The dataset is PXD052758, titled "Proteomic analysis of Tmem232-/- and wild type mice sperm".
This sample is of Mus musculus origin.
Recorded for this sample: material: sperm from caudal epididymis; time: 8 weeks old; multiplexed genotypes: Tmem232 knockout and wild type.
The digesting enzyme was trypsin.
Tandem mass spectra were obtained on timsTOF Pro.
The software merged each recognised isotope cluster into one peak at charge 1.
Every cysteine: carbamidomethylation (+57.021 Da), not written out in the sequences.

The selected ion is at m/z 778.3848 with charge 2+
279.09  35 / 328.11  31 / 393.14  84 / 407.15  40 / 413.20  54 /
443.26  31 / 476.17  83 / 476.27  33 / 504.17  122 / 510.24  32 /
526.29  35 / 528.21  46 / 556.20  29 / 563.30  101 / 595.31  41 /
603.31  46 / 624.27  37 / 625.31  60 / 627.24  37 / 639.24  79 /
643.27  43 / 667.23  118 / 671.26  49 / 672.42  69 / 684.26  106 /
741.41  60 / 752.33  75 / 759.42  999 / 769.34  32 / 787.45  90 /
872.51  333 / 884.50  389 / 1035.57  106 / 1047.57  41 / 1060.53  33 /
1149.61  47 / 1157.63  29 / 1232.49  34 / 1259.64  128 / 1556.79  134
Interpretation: GAYDNYIPVSELSK (fairly high)
Formula: C70H106N16O24; Monoisotopic mass: 1554.7566 Da; Bond coverage: 6 of 13; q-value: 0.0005; From protein: Cylicin-2 (Cylc2, A0A571BEE2); Specificity: one end was not made by the enzyme
Fragment matches:
  279.09 YD internal
  393.14 YDN internal
  407.15 b4
  413.20 PVSE internal
  476.27 y4
  504.17 b5-NH3
  526.29 PVSEL internal
  556.20 YDNY internal
  563.30 y5
  667.23 b6-NH3
  684.26 b6
  741.41 y7-H2O
  759.42 y7
  872.51 y8
  1035.57 y9
  1149.61 y10